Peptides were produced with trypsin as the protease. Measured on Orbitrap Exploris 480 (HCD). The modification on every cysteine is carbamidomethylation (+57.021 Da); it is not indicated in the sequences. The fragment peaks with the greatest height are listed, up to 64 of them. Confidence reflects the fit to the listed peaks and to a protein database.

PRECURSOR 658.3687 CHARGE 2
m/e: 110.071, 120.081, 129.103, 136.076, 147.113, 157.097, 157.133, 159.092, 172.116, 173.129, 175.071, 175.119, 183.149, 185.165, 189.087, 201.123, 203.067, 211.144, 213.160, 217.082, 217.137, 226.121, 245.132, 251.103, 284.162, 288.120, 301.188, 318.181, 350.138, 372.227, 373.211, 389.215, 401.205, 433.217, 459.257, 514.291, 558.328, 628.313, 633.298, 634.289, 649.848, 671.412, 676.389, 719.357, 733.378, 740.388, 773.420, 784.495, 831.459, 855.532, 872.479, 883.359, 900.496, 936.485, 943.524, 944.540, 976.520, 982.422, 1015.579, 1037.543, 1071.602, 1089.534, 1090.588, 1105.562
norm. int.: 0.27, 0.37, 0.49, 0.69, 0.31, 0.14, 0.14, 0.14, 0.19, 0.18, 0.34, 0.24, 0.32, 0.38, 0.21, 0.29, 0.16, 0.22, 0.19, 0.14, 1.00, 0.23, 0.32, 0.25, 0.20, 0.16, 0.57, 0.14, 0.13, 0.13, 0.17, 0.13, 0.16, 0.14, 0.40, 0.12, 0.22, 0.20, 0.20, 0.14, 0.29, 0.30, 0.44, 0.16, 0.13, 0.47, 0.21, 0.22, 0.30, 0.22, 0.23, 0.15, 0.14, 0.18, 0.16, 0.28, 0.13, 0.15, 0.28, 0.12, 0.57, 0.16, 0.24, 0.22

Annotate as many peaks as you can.
- 147.11: y_1 +K
- 301.19: y_3 +PG
- 372.23: y_4 +A
- 459.26: y_5 +S
- 558.33: y_6 +V
- 671.41: y_7 +L
- 784.50: y_8 +L
- 855.53: y_9 +A
- 1071.60: y_11 +SE
- 245.13: b_2 +ML
- 129.10: y_1-H2O
- 284.16: y_3-NH3
- 217.14: a_2
- 226.12: APG internal
- 288.12: SEA internal
- 401.21: LSEA internal

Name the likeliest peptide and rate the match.
1) MLSEALLVSAPGK - near certain
Another precursor seems to contribute: TSIAIDTIINQK, charge 2, m/z 658.88; its peaks: b_2 189.09, b_4 373.21, y_3 389.22, y_7 831.46, y_8 944.54, y_9 1015.58